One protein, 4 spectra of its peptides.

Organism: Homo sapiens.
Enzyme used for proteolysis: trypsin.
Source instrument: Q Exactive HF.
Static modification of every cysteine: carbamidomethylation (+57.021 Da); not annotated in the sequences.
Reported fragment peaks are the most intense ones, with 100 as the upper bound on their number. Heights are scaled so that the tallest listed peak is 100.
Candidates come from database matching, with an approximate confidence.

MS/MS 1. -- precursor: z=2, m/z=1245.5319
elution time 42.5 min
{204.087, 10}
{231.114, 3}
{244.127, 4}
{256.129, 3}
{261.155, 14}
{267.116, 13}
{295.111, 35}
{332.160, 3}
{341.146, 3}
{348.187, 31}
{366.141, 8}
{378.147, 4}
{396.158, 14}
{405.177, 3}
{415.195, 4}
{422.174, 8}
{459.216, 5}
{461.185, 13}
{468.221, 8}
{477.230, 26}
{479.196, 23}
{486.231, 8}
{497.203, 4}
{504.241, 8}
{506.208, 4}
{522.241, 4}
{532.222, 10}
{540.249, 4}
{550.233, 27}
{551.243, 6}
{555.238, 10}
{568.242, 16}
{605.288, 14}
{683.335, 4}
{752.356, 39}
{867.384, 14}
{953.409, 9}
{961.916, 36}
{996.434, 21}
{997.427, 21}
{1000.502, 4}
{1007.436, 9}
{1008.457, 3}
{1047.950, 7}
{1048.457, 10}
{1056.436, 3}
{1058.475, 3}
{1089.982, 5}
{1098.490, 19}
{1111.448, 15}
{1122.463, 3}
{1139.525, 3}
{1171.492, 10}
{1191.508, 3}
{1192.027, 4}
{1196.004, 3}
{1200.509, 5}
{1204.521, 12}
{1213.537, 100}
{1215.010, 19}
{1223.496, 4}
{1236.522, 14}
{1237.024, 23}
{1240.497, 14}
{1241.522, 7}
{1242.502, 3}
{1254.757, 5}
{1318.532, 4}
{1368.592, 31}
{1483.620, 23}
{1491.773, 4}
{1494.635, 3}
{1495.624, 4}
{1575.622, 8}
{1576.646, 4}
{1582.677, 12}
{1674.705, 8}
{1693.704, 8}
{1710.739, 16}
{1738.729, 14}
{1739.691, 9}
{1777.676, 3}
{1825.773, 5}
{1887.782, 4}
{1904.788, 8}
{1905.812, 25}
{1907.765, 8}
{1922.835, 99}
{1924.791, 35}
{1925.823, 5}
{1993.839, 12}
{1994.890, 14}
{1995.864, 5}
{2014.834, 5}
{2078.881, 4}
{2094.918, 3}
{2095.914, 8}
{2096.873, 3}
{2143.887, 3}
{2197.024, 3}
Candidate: M[+15.9949]FTTAPDQVDKEDEDFQESNK, confident
Assignments:
ion	m/z
y2 +NK	261.155
y3 +S	348.187
y4 +E	477.230
y5 +Q	605.288
y6 +F	752.356
y7 +D	867.384
y8 +E	996.434
y9 +D	1111.448
y10 +E	1240.497
y11 +K	1368.592
y12 +D	1483.620
y13 +V	1582.677
y14 +Q	1710.739
y15 +D	1825.773
y16 +P	1922.835
y16(2+)	961.916
y17 +A	1993.839
y17(2+)	997.427
y18 +T	2094.918
y18(2+)	1047.950
y19(2+) +T	1098.490
b2 +M[+15.9949]F	295.111
b3 +T	396.158
b4 +T	497.203
b5 +A	568.242
b9	1007.436
b10 +D	1122.463
b13 +KED	1494.635
b15 +ED	1738.729
y2-17	244.127
y4-18	459.216
y14-17	1693.704
y16-18	1904.788
y16-17	1905.812
y16-17(2+)	953.409
y19-17(2+)	1089.982
b2-64	231.114
b3-64	332.160
b3-18	378.147
b4-18	479.196
b5-64	504.241
b5-18	550.233
b10-64	1058.475
b15-64	1674.705
b18-64	2078.881
a2	267.116
a5	540.249
precursor-64(2+)	1213.537
precursor-18(2+)	1236.522
precursor-17(2+)	1237.024
internal-PDQ	341.146
internal-FQE	405.177
internal-PDQVD	555.238
internal-PDQVDK	683.335
y18(2+) iso1	1048.457
y18 iso1	2095.914

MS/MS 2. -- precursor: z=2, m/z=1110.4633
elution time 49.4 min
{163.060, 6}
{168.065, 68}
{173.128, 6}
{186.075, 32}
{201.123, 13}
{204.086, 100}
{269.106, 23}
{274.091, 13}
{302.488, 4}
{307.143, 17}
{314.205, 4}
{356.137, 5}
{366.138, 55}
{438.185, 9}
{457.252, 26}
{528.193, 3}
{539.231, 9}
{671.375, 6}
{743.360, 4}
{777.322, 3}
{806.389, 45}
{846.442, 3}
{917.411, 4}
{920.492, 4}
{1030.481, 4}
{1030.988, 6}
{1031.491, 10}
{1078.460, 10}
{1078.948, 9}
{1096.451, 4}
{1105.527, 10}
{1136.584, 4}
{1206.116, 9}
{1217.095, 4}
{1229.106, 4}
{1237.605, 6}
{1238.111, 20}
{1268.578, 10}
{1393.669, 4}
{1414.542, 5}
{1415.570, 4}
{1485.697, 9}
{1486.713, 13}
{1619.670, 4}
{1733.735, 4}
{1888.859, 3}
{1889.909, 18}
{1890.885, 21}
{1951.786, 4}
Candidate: MHSMNGFM[+15.9949]YGNQPGLTMCK, probable
Assignments:
ion	m/z
y2 +CK	307.143
y3 +M	438.185
y4 +T	539.231
y7 +PGL	806.389
y10 +GNQ	1105.527
y11 +Y	1268.578
y14 +GFM[+15.9949]	1619.670
y15 +N	1733.735
y17 +SM	1951.786
b2 +MH	269.106
b3 +S	356.137
b12	1414.542
y8-17	917.411
y9-18	1030.481
precursor-64(2+)	1078.460

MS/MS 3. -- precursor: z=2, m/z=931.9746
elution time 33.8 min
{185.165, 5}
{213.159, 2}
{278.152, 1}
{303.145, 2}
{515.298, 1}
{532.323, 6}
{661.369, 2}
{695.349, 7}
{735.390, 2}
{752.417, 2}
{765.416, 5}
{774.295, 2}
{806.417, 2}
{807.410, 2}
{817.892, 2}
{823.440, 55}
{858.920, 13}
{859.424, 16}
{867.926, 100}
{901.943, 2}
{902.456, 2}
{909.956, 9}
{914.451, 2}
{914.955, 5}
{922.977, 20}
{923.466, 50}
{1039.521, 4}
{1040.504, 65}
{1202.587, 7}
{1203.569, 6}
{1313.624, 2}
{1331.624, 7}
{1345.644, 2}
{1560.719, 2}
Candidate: LVYREYTDASFTNRK, confident
Assignments:
ion	m/z
y7	823.440
y9 +TD	1039.521
y10 +Y	1202.587
y11 +E	1331.624
b2 +LV	213.159
b4 +YR	532.323
b5 +E	661.369
b8 +YTD	1040.504
b11 +ASF	1345.644
b13 +TN	1560.719
b14(2+) +R	858.920
y11-18	1313.624
b4-17	515.298
b6-18	806.417
b6-17	807.410
a2	185.165
precursor-18(2+)	922.977
precursor-17(2+)	923.466
b14(2+) iso1	859.424

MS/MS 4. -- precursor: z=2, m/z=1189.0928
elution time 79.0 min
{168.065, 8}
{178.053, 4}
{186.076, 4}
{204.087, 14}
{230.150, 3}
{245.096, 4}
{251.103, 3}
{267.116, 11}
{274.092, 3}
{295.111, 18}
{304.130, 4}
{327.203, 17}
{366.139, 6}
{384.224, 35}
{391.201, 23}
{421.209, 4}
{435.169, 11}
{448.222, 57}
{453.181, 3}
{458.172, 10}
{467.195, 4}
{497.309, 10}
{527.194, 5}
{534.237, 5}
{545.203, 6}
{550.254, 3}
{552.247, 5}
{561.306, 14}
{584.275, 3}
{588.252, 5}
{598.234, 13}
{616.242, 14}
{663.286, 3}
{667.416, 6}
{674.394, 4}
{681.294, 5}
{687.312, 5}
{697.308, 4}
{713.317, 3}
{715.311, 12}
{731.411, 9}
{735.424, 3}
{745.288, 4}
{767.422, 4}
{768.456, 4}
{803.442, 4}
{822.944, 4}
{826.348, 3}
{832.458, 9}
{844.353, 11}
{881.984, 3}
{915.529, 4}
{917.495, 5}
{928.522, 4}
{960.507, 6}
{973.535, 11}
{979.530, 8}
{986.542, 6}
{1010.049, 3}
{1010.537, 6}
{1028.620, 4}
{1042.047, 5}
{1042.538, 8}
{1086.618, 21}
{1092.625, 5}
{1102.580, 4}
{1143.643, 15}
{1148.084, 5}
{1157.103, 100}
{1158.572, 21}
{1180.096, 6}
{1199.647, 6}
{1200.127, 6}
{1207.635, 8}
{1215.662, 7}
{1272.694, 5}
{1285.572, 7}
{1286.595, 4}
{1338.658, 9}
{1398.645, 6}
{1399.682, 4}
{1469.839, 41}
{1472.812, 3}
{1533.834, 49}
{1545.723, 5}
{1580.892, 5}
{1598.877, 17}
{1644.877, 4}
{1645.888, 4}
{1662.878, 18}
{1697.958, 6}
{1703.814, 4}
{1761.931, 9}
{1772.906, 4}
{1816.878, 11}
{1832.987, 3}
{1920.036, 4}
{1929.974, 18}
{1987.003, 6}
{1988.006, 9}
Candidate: MYYSAVEPTKDIFTGLIGPM[+15.9949]K, confident
Assignments:
ion	m/z
y3 +PM[+15.9949]K	391.201
y4 +G	448.222
y5 +I	561.306
y6 +L	674.394
y7 +G	731.411
y8 +T	832.458
y9 +F	979.530
y10 +I	1092.625
y11 +D	1207.635
y14 +PTK	1533.834
y14(2+)	767.422
y15 +E	1662.878
y16 +V	1761.931
y17 +A	1832.987
y18 +S	1920.036
y18(2+)	960.507
y19(2+) +Y	1042.047
b2 +MY	295.111
b3 +Y	458.172
b4 +S	545.203
b5 +A	616.242
b6 +V	715.311
b7 +E	844.353
b11	1285.572
b12 +I	1398.645
b13 +F	1545.723
b15 +TG	1703.814
b16 +L	1816.878
b17 +I	1929.974
b18 +G	1987.003
b19(2+) +P	1042.538
y2-64	230.150
y3-64	327.203
y4-64	384.224
y5-64	497.309
y7-64	667.416
y8-64	768.456
y9-64	915.529
y11-64	1143.643
y14-64	1469.839
y14-64(2+)	735.424
y15-64	1598.877
y15-18	1644.877
y15-18(2+)	822.944
y19-64(2+)	1010.049
b4-18	527.194
b5-18	598.234
b6-18	697.308
b7-18	826.348
a2	267.116
a5	588.252
a6	687.312
precursor-18(2+)	1180.096
internal-PM[+15.9949]	245.096
internal-YS	251.103
internal-YSAV	421.209
y15-18 iso1	1645.888
b18 iso1	1988.006

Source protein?
Ceruloplasmin (CP, P00450).

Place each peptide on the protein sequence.
LVYREYTDASFTNRK (423-437), MYYSAVEPTKDIFTGLIGPMK (538-558), MFTTAPDQVDKEDEDFQESNK (599-619), MHSMNGFMYGNQPGLTMCK (620-638).

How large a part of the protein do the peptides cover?
Sequence coverage: 76/1065 residues, 7%.